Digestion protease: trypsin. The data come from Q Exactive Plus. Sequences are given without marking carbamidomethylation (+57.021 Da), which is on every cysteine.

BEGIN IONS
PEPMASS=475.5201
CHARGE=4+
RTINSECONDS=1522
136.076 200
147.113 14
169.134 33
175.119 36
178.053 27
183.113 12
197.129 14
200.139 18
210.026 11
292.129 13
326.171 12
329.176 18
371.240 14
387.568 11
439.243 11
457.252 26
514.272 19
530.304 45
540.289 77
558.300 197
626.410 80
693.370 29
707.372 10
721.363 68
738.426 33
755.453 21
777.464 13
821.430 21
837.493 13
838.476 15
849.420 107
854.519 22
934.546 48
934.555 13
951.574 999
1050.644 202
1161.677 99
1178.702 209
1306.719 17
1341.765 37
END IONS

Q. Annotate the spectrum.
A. 175.119 = y1, 371.240 = y3, 626.410 = y5, 755.453 = y6, 854.519 = y7, 951.574 = y8, 1050.644 = y9, 1178.702 = y10, 1341.765 = y11, 457.252 = b5, 558.300 = b6, 721.363 = b7, 849.420 = b8, 738.426 = y6-NH3, 837.493 = y7-NH3, 934.546 = y8-NH3, 1161.677 = y10-NH3, 439.243 = b5-H2O, 540.289 = b6-H2O, 514.272 = b10-H2O++, 530.304 = a6, 693.370 = a7, 821.430 = a8, 169.134 = int(VP-CO), 197.129 = int(VP), 292.129 = int(YQ), 326.171 = int(PVE), 136.076 = imm Y

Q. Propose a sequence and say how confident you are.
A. RVGGSTYQVPVEVRPVR [0.99]

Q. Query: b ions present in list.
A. b5, b6, b7 and b8.

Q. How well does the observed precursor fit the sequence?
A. Using the theoretical m/z of 475.5194, one obtains an error of +1.4 ppm.

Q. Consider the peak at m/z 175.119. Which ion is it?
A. At m/z 175.119 the ion is y1, which denotes the last residue (R), charge 1+.